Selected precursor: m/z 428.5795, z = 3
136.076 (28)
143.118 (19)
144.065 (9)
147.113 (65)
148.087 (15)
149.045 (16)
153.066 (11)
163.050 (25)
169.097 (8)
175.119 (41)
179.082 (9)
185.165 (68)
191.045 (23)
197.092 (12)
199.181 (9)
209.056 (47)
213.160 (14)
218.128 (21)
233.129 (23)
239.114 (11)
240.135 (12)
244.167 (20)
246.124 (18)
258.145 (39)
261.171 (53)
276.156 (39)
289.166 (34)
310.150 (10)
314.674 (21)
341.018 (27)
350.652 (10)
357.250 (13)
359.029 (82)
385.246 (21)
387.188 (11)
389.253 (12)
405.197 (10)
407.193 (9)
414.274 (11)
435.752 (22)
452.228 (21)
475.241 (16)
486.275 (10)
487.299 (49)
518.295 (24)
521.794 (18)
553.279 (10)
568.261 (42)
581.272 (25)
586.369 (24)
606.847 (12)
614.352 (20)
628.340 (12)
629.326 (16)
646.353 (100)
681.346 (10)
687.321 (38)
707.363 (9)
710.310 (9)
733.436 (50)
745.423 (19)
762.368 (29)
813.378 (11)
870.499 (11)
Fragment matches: y_6 at 733.436, y_4 at 487.299, y_1 at 175.119, y_5 at 586.369, y_7^2 at 435.752, y_9^2 at 521.794, y_11^2 at 606.847, y_7 at 870.499, y_8^2 at 486.275
Matches:
* AGIATHFVPSKR	99%
Modifications: none | Monoisotopic mass: 1282.7146 Da | Precursor error: +1.6 ppm | Explained intensity: 15% | Backbone bonds with an ion: 8 of 11 | Observed mass: 1282.717 Da

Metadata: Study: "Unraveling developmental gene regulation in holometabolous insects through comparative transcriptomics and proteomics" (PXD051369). The sample was taken from Bombyx mori. Conditions of this sample: material: whole animal; time: egg, freshly laid (white); stage: egg. enzyme=trypsin. The fragmentation method was HCD, and the measurements were made on Orbitrap Exploris 480.